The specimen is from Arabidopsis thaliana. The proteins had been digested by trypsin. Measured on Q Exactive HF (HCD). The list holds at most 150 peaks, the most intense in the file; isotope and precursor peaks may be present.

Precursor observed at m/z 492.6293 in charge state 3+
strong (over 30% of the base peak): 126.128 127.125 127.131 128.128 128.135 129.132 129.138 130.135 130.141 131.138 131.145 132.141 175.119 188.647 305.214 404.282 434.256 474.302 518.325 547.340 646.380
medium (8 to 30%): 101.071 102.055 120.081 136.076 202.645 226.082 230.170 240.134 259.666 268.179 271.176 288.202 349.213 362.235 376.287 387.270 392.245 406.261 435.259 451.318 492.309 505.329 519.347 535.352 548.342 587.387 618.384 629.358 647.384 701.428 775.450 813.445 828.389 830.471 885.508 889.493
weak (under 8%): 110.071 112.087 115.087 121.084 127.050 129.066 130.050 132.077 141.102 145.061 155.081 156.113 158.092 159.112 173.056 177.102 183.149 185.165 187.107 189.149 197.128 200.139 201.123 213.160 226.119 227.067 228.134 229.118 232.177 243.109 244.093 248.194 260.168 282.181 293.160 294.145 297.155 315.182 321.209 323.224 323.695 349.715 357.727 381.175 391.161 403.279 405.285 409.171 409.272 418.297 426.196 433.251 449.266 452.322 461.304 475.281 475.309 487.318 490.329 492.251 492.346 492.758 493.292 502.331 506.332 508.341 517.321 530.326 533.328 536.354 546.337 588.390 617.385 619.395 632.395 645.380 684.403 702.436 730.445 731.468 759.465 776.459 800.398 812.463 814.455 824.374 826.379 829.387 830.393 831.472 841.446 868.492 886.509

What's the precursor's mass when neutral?
Applying (m/z − 1.00728) × 3 yields 1474.866 Da.

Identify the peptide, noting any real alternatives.
(tmtpro)-ELVENLSVLR (0.99)

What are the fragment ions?
reporter ion 128.128 | b(2) 547.340 | b(1) 434.256 | reporter ion 127.125 | reporter ion 128.135 | reporter ion 129.132 | reporter ion 131.145 | reporter ion 127.131 | reporter ion 130.141 | y(4) 474.302 | reporter ion 130.135 | reporter ion 132.141 | reporter ion 126.128 | reporter ion 129.138 | y(1) 175.119 | reporter ion 131.138 | cleaved tag 305.214 | Imm-E 102.055 | y(6) 701.428 | y(7) 830.471 | b(4) 775.450 | y(5) 587.387 | y(3) 387.270 | y(7)-NH3 813.445 | y(2)-NH3 271.176 | a(2) 519.347 | b(2) iso1 548.342 | a(1) 406.261 | b(1) iso1 435.259 | y(2) 288.202 | b(5) 889.493 | y(1)-NH3 158.092 | y(6) iso1 702.436 | y(6)-NH3 684.403 | y(7) iso1 831.472 | y(4) iso1 475.309 | y(5) iso1 588.390 | y(7)-H2O 812.463 | b(4) iso1 776.459 | y(7)-NH3 iso1 814.455 | Imm-R-NH3 112.087

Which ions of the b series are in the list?
b1, b2, b4 and b5.

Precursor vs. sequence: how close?
The expected m/z is 492.6299, making the error -1.3 ppm.